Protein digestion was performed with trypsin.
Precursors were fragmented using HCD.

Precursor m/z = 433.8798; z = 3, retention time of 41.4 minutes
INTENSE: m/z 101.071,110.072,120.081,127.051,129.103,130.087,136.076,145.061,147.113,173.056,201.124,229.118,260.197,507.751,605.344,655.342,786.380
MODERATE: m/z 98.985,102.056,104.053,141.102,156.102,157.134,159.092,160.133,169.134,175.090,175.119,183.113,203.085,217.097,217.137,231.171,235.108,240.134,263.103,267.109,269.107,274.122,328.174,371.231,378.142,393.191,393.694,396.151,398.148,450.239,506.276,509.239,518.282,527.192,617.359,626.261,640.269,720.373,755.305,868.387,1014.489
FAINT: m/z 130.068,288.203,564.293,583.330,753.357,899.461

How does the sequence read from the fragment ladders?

The precursor at m/z 433.8798 with charge 3+ has a neutral mass of 1298.618 Da.

y-ion series, C-terminus onward, starting at 19.018 (water plus a proton):
y1 147.113: +128.095 = K
y2 260.197: +113.084 = L/I
y4 518.282: +258.085 = tentatively E + E
y5 655.342: +137.060 = H
y6 786.380: +131.038 = M
y7 899.461: +113.081 = L/I
y8 1014.489: +115.028 = D
MH+ minus the last y ion: 285.14 = a gap consistent with E + R, or V + W

Result: <285.14>DLMH<258.085>LK, incomplete where a mass is shown. Mass does not tell L from I, so L stands for either.

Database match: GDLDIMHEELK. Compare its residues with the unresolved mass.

285.14: GDL, 285.132 by calculation
258.085: EE, 258.085 by calculation
The peptide's calculated mass is 1298.618 Da.

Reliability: 99%
Peak identities:
  102.06 immonium E
  104.05 immonium M
  110.07 immonium H
  129.10 y1-H2O+
  130.09 y1-NH3+
  145.06 a2+
  147.11 y1+
  173.06 b2+
  260.20 y2+
  328.17 y5++
  371.23 y3-H2O+
  378.14 int(HEE-H2O)
  393.69 y6++
  396.15 int(HEE)
  398.15 int(MHE)
  450.24 y7++
  507.75 y8++
  509.24 int(HEEL)
  518.28 y4+
  527.19 int(MHEE)
  564.29 y9++
  655.34 y5+
  786.38 y6+
  899.46 y7+
  1014.49 y8+
Likely also present: FDVISMR, charge 2, m/z 434.22; its peaks: y1+ 175.12, b2+ 263.10, y3+ 393.19, y4+ 506.28, y5+ 605.34, y6+ 720.37